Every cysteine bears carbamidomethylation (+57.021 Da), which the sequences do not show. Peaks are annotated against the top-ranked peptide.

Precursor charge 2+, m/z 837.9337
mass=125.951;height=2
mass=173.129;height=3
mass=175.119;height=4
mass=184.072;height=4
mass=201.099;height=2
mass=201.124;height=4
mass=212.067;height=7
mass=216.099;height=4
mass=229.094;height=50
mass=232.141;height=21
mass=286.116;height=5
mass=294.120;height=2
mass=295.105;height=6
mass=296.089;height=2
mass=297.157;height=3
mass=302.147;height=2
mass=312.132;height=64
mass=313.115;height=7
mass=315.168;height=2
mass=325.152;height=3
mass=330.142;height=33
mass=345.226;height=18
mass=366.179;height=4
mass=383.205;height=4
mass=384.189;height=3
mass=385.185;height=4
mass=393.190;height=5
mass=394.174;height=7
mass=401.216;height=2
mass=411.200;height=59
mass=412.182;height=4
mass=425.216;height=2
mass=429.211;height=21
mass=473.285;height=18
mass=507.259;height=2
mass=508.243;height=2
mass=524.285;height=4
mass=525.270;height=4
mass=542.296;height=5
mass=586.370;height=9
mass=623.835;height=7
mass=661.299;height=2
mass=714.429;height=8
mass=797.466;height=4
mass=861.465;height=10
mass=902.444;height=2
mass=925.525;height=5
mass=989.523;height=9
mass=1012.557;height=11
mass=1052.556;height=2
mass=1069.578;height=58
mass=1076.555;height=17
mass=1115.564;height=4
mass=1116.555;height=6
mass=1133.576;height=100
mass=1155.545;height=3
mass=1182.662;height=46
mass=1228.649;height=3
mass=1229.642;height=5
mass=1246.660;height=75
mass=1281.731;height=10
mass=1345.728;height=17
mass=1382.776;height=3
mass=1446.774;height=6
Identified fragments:
ion	m/z
y1	175.119
y2	232.141
y3	345.226
y4	473.285
y5	586.370
y6	714.429
y7	861.465
y8	989.523
y9	1076.555
y10	1133.576
y11	1246.660
y11 2+	623.835
y12	1345.728
y13	1446.774
b2	229.094
b3	330.142
b4	429.211
b5	542.296
y7-CH4SO	797.466
y8-CH4SO	925.525
y9-CH4SO	1012.557
y10-CH4SO	1069.578
y10-H2O	1115.564
y10-NH3	1116.555
y11-CH4SO	1182.662
y11-H2O	1228.649
y11-NH3	1229.642
y12-CH4SO	1281.731
y13-CH4SO	1382.776
b2-NH3	212.067
b3-H2O	312.132
b3-NH3	313.115
b4-H2O	411.200
b4-NH3	412.182
b5-H2O	524.285
b5-NH3	525.270
a2	201.099
a3	302.147
a4	401.216
internal TV-CO	173.129
internal TV	201.124
internal NT	216.099
internal NTV-H2O	297.157
internal NTV	315.168
Sequence: NNTVIGSQM[+15.9949]QLQLGR (99%)
Modifications: oxidation on M9
Chemical formula: C68H119N23O24S
Calculated mass: 1673.8519 Da
Precursor error: +0.6 ppm
Explained intensity: 92%
Cleavages seen: 13 of 14
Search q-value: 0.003
Protein: Histone-lysine N-methyltransferase SETD5 (SETD5, Q9C0A6)
Residues: 261-275
Species: Homo sapiens
Measured neutral mass: 1673.853 Da
Residues whose order the peaks leave open: none

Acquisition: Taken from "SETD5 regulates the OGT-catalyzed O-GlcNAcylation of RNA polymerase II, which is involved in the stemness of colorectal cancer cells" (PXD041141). Sample origin: Homo sapiens. Anti-FLAG immunoprecipitation of SETD5, SDS-PAGE band excision, in-gel tryptic digestion; nanoLC C18 on an Orbitrap Fusion Lumos with HCD and oxonium-ion-triggered EThcD, data-dependent acquisition. Recorded for this sample: material: cells; genotype: overexpression of Flag-tagged SETD5 and OGT; treatment: Thiamet-G (OGA inhibitor); extract: anti-FLAG immunoprecipitation, SETD5 gel band in-gel tryptic digest. Peptides were produced with trypsin as the protease. Acquisition: HCD on Orbitrap Fusion Lumos.